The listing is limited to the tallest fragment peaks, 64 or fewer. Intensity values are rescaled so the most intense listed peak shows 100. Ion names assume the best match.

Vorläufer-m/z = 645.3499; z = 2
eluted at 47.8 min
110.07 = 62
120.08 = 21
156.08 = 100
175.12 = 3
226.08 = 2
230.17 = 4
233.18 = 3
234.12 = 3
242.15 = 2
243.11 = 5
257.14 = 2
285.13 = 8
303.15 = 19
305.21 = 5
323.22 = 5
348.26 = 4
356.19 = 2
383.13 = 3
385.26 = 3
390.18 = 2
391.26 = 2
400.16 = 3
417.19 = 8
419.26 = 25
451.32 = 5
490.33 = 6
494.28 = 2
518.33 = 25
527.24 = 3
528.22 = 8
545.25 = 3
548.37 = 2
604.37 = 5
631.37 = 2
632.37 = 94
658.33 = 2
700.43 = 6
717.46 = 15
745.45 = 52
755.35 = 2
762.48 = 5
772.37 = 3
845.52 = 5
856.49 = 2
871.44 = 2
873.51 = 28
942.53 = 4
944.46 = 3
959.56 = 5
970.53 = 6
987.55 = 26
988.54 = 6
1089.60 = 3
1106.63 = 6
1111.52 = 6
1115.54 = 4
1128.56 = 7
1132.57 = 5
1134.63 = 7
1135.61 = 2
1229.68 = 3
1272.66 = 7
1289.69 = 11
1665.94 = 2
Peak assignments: 156.08 y1; 303.15 y2; 417.19 y3; 545.25 y4; 658.33 y5; 772.37 y6; 871.44 y7; 419.26 b1; 518.33 b2; 632.37 b3; 745.45 b4; 873.51 b5; 987.55 b6; 1134.63 b7; 285.13 y2-18; 400.16 y3-17; 527.24 y4-18; 528.22 y4-17; 755.35 y6-17; 856.49 b5-17; 970.53 b6-17; 391.26 a1; 490.33 a2; 604.37 a3; 717.46 a4; 845.52 a5; 959.56 a6; 1106.63 a7; 1289.69 prec; 242.15 int(IQ); 243.11 int(QN); 356.19 int(NIQ); 390.18 int(QNF); 110.07 imm. H; 120.08 imm. F; 305.21 intact tag
Possible sequences:
* [TMTpro]-NVNIQNFH (99%)
PTMs: a TMTpro tag on the N-terminus
Error: +0.3 ppm
Bond coverage: 7 of 7
Cleavage: one end was not made by the enzyme

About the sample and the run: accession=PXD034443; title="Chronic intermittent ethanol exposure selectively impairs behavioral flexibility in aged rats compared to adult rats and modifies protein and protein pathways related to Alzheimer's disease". The sample comes from Rattus norvegicus. The sample: material: hippocampus; time: aged (70 weeks old at start); tmt mix: ethanol gavage and water gavage rats; fraction: 1. Protein digestion was performed with trypsin. Instrument used: Q Exactive HF.